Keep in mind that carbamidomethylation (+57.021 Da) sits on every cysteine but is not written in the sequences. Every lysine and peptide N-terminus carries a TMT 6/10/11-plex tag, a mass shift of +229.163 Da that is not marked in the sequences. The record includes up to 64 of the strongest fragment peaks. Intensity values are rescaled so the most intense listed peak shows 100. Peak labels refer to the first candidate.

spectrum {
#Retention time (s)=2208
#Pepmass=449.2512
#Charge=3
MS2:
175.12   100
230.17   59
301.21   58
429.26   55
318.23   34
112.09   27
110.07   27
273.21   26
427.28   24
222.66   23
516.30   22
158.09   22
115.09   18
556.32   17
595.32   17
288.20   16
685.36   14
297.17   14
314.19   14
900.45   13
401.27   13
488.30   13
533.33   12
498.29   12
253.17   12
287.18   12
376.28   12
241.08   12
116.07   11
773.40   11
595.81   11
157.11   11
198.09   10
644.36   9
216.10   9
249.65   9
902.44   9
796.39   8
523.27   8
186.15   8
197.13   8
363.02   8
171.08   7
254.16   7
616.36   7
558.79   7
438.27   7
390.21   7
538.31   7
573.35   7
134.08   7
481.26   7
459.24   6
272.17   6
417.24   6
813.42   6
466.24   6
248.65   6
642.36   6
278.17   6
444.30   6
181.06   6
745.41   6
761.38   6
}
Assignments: 112.09 -> imm. R-NH3, 157.11 -> y1-H2O+, 158.09 -> y1-NH3+, 175.12 -> y1+, 198.09 -> internal QS-H2O, 216.10 -> internal QS, 222.66 -> y3++, 230.17 -> cleaved tag, 273.21 -> a1+, 278.17 -> y4-H2O++, 287.18 -> y4++, 301.21 -> b1+, 314.19 -> y2-NH3+, 401.27 -> a2+, 427.28 -> y3-NH3+, 429.26 -> b2+, 444.30 -> y3+, 459.24 -> y7++, 488.30 -> a3+, 498.29 -> b3-H2O+, 516.30 -> b3+, 523.27 -> y8++, 556.32 -> y4-NH3+, 573.35 -> y4+, 616.36 -> a4+, 644.36 -> b4+, 685.36 -> y5-NH3+, 745.41 -> a5+, 773.40 -> b5+, 813.42 -> y6-NH3+, 900.45 -> y7-NH3+, 902.44 -> b6+
Candidate: AQSQEEIRR
Assignment confidence: 99%
Formula: C52[13C]4H97N18[15N]O19
Theoretical neutral mass: 1344.7313 Da
Mass error: +0.4 ppm
Matched intensity: 66%
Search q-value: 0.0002
Source protein: Pericentrin (PCNT, O95613)
Position in protein: 461-469
Observed mass: 1344.732 Da
Order not fixed by the main ion series: I7-R8

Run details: Sample species: Homo sapiens. Four biliary tract cancer cell lines were treated with the LAT1-specific inhibitor JPH203 to examine changes in protein expression and phosphorylation signalling. Treated and control samples of each cell line were labelled with tandem mass tags and analysed as whole proteome and as IMAC-enriched phosphoproteome, each labelled set split into several fractions. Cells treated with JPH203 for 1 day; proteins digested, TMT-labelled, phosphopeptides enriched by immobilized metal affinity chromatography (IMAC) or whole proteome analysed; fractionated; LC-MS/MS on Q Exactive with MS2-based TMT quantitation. Experimental condition: strain: KKU-055; material: biliary tract cancer cells; extract: whole proteome. The protein sample was treated with trypsin for digestion. Instrument | Q Exactive.